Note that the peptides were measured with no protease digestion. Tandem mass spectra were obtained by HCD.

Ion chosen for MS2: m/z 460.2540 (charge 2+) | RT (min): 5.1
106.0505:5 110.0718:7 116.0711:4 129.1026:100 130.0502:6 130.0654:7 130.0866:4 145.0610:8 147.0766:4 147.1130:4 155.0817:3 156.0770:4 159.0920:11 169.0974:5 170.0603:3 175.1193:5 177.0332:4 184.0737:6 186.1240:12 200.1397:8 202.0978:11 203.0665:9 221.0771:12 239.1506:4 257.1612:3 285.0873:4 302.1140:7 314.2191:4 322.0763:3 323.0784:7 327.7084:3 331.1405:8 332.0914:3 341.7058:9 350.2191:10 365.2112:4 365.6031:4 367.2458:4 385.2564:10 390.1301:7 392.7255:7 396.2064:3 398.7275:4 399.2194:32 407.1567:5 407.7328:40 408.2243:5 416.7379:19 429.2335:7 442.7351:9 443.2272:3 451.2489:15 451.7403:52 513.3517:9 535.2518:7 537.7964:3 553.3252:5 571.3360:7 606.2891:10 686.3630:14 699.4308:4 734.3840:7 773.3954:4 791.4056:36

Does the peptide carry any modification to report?
The answer is no.

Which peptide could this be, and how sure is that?
KGKAKWDS (confident, 99%)

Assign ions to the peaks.
106.05: y1
159.09: immonium W
169.10: b2-NH3
186.12: b2
200.14: int(KA)
203.07: y2-H2O
221.08: y2
257.16: int(GKA)
302.11: int(WD)
314.22: b3
341.71: b6-NH3^2+
350.22: b6^2+
367.25: b4-H2O
385.26: b4
396.21: y7^2+
398.73: b7-H2O^2+
399.22: b7-NH3^2+
407.16: y3
407.73: b7^2+
451.25: parent-H2O^2+
451.74: parent-NH3^2+
513.35: b5
535.25: y4
606.29: y5
699.43: b6
734.38: y6
773.40: y7-H2O
791.41: y7

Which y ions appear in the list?
y1, y2, y3, y4, y5, y6 and y7.

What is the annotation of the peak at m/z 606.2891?
The signal at m/z 606.2891 corresponds to y5, namely the last 5 residues (AKWDS), charge 1+.

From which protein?
Acyl-CoA-binding protein (Dbi, P31786), residues 51 to 58.

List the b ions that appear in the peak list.
b2, b3, b4, b5, b6 and b7.